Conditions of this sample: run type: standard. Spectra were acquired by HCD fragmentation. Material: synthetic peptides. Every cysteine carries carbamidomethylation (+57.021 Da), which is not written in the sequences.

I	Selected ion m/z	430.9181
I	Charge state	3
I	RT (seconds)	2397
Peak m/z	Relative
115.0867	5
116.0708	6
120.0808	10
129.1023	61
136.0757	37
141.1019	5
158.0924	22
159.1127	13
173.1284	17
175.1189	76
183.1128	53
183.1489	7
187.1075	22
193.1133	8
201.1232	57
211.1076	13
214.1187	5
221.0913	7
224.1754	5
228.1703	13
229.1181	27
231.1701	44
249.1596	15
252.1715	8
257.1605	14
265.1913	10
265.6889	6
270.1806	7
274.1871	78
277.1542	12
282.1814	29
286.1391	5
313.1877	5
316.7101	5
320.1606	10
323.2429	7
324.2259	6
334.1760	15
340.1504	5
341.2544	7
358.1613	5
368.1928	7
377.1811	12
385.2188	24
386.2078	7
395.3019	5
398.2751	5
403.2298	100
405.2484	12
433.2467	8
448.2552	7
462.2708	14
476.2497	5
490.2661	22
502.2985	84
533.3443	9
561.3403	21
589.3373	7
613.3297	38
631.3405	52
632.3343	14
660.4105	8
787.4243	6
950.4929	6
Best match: VKIYGVEVEVR - firm, 99%
Modified residues: none | Calculated monoisotopic mass: 1289.7343 Da | Neutral mass: 1289.732 Da
Interpreted peaks: imm. Y 136.0757, y1-NH3 158.0924, y1 175.1189, y3-H2O++ 193.1133, internal VE-CO 201.1232, internal VE-H2O 211.1076, internal YG 221.0913, b2 228.1703, internal VE 229.1181, internal IY-CO 249.1596, y2-NH3 257.1605, y2 274.1871, internal IY 277.1542, internal GVE 286.1391, internal YGV 320.1606, b3-H2O 323.2429, b3-NH3 324.2259, internal IYG 334.1760, internal EVE-H2O 340.1504, b3 341.2544, internal EVE 358.1613, y3-H2O 385.2188, y3 403.2298, internal KIY 405.2484, internal IYGV 433.2467, internal KIYG 462.2708, y4 502.2985, a5 533.3443, b5 561.3403, y5-H2O 613.3297, y5 631.3405, b6 660.4105, y7 787.4243, y8 950.4929